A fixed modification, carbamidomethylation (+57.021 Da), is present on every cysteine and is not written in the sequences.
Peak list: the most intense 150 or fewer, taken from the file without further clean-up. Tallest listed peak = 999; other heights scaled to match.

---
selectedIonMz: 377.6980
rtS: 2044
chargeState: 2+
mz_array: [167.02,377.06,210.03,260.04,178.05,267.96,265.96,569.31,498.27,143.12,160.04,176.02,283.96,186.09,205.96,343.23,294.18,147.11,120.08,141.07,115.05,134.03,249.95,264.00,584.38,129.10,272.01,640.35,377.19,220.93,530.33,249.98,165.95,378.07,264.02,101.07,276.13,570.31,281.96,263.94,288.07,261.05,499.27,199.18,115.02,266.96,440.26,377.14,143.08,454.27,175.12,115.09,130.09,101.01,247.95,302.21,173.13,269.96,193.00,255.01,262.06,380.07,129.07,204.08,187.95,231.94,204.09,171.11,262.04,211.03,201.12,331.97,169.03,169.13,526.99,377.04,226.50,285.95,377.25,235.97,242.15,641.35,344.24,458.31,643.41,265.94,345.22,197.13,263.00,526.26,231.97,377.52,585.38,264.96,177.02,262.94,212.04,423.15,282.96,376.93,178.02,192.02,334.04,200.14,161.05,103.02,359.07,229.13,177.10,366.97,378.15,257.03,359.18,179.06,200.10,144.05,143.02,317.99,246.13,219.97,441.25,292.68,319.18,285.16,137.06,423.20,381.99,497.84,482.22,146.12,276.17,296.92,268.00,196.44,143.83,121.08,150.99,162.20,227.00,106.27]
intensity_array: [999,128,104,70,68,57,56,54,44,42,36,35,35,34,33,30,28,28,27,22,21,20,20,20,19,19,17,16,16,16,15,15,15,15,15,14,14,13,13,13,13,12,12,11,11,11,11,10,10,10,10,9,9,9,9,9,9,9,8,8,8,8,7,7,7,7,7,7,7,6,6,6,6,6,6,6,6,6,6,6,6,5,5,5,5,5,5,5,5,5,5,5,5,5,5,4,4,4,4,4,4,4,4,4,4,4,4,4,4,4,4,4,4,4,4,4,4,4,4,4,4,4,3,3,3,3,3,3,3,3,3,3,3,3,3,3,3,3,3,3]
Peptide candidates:
1. GGAAGFFK - highly likely
PTMs: none | Monoisotopic mass: 753.3810 Da | Bond coverage: 6 of 7 | Source protein: Intermembrane lipid transfer protein VPS13A (VPS13A, Q96RL7) | Position in protein: 2989-2996 | Organism: Homo sapiens | Stretches of unproven order: none
Ion assignments: 569.31 = y5, 498.27 = y4, 186.09 = b3, 294.18 = y2, 147.11 = y1, 120.08 = Imm-F, 115.05 = b2, 129.10 = y1-18, 640.35 = y6, 570.31 = y5 isotope, 499.27 = y4 isotope, 130.09 = y1-17, 641.35 = y6 isotope, 441.25 = y3, 285.16 = y5^2+, 276.17 = y2-18, 121.08 = Imm-F isotope

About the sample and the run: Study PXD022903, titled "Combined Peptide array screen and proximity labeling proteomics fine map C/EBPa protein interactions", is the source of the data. Organism of origin: Homo sapiens. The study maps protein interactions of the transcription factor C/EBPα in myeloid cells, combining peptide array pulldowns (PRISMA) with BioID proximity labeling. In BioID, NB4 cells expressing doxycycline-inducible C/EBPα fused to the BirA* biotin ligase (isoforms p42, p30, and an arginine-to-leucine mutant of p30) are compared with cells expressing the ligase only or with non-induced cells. Sample details: strain: NB4; material: cells; extract: neutravidin pulldown of biotinylated proteins; method: BioID, label-free DDA, Q Exactive HF-X. Protease used: trypsin. Ions fragmented via HCD.